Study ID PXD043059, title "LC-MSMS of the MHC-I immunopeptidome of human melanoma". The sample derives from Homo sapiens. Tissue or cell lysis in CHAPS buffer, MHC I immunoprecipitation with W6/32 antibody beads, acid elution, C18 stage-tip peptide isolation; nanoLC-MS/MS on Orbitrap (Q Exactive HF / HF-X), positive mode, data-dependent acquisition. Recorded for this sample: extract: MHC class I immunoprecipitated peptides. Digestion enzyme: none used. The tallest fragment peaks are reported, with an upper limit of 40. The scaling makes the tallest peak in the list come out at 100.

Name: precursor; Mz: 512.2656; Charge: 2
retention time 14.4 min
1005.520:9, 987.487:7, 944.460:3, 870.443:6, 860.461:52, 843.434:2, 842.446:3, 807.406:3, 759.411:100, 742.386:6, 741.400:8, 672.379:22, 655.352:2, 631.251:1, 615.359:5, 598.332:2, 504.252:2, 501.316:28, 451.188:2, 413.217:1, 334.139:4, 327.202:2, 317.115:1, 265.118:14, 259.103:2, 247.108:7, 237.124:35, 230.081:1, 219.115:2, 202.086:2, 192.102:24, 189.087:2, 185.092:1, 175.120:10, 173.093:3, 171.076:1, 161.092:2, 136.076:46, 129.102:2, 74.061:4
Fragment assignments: 175.120 (y1+ +R); 501.316 (y4+ +PTK); 615.359 (y5+ +N); 672.379 (y6+ +G); 759.411 (y7+ +S); 860.461 (y8+ +T); 265.118 (b2+ +YT); 598.332 (y5-NH3+); 655.352 (y6-NH3+); 741.400 (y7-H2O+); 742.386 (y7-NH3+); 842.446 (y8-H2O+); 843.434 (y8-NH3+); 247.108 (b2-H2O+); 334.139 (b3-H2O+); 237.124 (a2+); 161.092 (internal TS-CO); 171.076 (internal TS-H2O); 189.087 (internal TS); 259.103 (internal SGN); 327.202 (internal PTK); 74.061 (T immonium); 136.076 (Y immonium)
Putative IDs:
1) YTSGNPTKR | 0.99
Mods: none; Matched intensity: 83%; Bond coverage: 6 of 8; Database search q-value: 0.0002; Protein's organism: Homo sapiens; Order taken from the database: P6-K8